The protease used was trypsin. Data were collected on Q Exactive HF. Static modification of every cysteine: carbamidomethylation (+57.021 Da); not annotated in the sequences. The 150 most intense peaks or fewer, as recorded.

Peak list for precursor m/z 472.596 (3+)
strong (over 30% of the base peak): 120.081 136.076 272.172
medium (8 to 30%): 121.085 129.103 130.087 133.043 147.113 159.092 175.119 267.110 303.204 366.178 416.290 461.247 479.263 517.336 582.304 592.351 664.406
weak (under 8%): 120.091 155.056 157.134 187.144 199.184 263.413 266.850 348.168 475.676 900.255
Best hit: EHVLLCFTLGVK
Conf.: firm, 99%
Modifications: only the fixed ones
Formula: C65H106N16O17S
Bonds covered: 9 of 11
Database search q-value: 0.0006
From protein: Elongation factor 1 alpha (EF1a, G3GM60)
Measured neutral mass: 1414.766 Da
Labelled peaks: 147.11 y1+, 303.20 y3+, 416.29 y4+, 517.34 y5+, 664.41 y6+, 267.11 b2+, 366.18 b3+, 479.26 b4+, 592.35 b5+, 129.10 y1-H2O+, 130.09 y1-NH3+, 348.17 b3-H2O+, 120.08 immonium F, 133.04 immonium C(cam), 121.09 immonium F 13C